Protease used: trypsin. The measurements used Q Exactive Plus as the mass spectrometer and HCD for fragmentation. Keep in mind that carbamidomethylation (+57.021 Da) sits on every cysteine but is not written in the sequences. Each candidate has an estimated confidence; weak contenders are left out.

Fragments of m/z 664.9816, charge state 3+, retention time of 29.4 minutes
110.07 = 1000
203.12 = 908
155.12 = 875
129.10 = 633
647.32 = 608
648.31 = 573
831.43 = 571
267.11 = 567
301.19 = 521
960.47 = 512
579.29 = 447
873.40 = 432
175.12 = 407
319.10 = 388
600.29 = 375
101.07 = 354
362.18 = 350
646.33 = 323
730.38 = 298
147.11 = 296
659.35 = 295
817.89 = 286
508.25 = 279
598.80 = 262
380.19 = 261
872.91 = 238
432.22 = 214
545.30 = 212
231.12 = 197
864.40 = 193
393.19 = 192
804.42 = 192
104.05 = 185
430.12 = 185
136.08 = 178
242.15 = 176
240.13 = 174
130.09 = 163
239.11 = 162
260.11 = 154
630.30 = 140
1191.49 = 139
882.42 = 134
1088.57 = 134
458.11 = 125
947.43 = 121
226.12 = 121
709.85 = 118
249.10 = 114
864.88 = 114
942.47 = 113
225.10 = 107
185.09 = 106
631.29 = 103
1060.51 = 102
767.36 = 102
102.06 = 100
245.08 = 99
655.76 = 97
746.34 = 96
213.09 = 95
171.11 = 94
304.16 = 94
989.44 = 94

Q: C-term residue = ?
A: Arginine, R.

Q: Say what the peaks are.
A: 175.12 y1, 304.16 y2, 432.22 y3, 545.30 y4, 659.35 y5, 730.38 y6, 831.43 y7, 960.47 y8, 1088.57 y9, 709.85 y12(2+), 767.36 y13(2+), 817.89 y14(2+), 947.43 y16(2+), 231.12 b2, 872.91 y15-H2O(2+), 873.40 y15-NH3(2+), 203.12 a2, 101.07 imm(Q), 102.06 imm(E), 104.05 imm(M)

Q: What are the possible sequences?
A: VMQTDESNKETANLQER
Confidence in the match: 0.99